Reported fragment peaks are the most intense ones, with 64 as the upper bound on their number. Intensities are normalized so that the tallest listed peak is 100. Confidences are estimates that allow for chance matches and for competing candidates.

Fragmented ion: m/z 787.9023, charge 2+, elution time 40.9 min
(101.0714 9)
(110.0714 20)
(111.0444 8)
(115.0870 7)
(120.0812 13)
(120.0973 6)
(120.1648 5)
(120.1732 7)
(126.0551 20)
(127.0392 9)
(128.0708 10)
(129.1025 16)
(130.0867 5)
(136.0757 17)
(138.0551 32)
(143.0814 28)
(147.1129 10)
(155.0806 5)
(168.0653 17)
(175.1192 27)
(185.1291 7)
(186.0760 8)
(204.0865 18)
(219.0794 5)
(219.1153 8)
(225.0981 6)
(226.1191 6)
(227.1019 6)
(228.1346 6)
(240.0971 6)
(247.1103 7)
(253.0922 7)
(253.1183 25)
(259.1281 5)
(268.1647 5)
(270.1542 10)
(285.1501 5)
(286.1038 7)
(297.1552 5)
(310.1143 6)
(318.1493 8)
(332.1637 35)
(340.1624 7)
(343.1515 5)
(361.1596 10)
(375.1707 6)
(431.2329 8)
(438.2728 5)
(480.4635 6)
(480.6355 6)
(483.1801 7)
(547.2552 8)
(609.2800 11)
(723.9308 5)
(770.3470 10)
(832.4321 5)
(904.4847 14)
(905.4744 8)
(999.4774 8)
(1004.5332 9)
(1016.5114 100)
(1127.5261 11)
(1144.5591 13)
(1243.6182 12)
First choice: LAM[Oxidation]VQPSSVVSGNNR (99%)
Calculated mass: 1573.7882 Da | Matched intensity: 35% | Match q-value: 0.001 | Precursor neutral mass: 1573.790 Da
Assigned peaks:
- 1016.5114: y10
- 332.1637: b3
- 175.1192: y1
- 1144.5591: y11
- 1243.6182: y12
- 1127.5261: y11-NH3
- 101.0714: immonium Q
- 318.1493: internal AM[Oxidation]V
- 431.2329: b4
- 999.4774: y10-NH3
- 547.2552: y5
- 185.1291: b2
- 375.1707: internal M[Oxidation]VQ
- 268.1647: b3-CH4SO
- 832.4321: y8

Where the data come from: This sample is of Drosophila melanogaster origin. Enzyme: trypsin. Instrument: Q Exactive; fragmentation: HCD.